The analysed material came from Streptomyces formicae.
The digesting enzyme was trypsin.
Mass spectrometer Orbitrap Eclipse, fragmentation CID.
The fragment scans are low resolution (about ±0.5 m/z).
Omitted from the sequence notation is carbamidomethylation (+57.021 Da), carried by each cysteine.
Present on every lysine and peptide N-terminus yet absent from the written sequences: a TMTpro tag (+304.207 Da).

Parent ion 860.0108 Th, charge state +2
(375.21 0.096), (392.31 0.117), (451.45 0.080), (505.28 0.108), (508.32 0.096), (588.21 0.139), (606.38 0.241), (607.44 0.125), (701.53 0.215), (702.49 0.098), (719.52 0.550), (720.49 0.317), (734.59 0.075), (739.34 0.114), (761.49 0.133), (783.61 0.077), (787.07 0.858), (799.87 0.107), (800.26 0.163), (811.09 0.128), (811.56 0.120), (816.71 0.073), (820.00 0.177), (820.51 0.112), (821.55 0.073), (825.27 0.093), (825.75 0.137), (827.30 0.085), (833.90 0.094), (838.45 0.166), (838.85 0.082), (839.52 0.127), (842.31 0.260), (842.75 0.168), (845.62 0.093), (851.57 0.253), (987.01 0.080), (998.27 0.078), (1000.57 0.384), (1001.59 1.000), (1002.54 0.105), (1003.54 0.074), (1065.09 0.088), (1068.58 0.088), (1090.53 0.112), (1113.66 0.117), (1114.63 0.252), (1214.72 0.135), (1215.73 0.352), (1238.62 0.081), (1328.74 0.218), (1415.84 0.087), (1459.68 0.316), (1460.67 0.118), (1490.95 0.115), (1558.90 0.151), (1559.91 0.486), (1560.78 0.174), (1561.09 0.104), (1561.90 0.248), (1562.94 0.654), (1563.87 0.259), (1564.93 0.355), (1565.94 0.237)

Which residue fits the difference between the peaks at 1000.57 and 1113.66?
For a gap of 113.09, the match is leucine or isoleucine (L/I), with residue mass 113.08.

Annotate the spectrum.
392.31 = b1; 505.28 = b2; 588.21 = b3-H2O; 606.38 = b3; 607.44 = b3 isotope; 701.53 = b4-H2O; 702.49 = b4-H2O isotope; 719.52 = b4; 720.49 = b4 isotope; 816.71 = b5; 1000.57 = y9; 1113.66 = y10; 1214.72 = y11

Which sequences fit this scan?
  SITLPWASVATLR [99%]